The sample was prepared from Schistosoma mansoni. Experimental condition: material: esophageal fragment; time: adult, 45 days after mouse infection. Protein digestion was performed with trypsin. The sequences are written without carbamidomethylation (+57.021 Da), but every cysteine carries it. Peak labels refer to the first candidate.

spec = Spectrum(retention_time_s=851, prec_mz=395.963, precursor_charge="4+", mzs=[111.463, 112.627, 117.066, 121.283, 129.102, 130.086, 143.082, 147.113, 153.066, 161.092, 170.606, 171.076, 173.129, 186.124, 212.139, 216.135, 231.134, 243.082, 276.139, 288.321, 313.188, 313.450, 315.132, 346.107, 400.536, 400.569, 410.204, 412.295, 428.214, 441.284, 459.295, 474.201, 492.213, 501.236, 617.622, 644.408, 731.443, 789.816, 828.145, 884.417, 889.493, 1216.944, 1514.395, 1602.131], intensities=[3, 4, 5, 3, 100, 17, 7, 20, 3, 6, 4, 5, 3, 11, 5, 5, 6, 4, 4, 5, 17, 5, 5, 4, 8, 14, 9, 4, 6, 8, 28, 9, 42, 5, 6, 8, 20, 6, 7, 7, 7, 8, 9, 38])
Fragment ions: 147.113 [y1 +K], 459.295 [y4 +PSK], 644.408 [y6 +GK], 731.443 [y7 +S], 276.139 [b2 +KM(+15.99)], 492.213 [b4 +ES], 129.102 [y1-H2O], 130.086 [y1-NH3], 441.284 [y4-H2O], 212.139 [b2-CH4SO], 428.214 [b4-CH4SO], 474.201 [b4-H2O], 313.188 [int(KPS)]
First choice: KM(+15.99)ESLGSTSGKPSKK - probable
PTMs: oxidation on M2
Chemical formula: C65H117N19O24S
Calculated mass: 1579.8240 Da
Explained intensity: 57%
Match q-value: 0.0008
Source protein: Peptidyl-prolyl cis-trans isomerase (Q26565)
Location: 138-152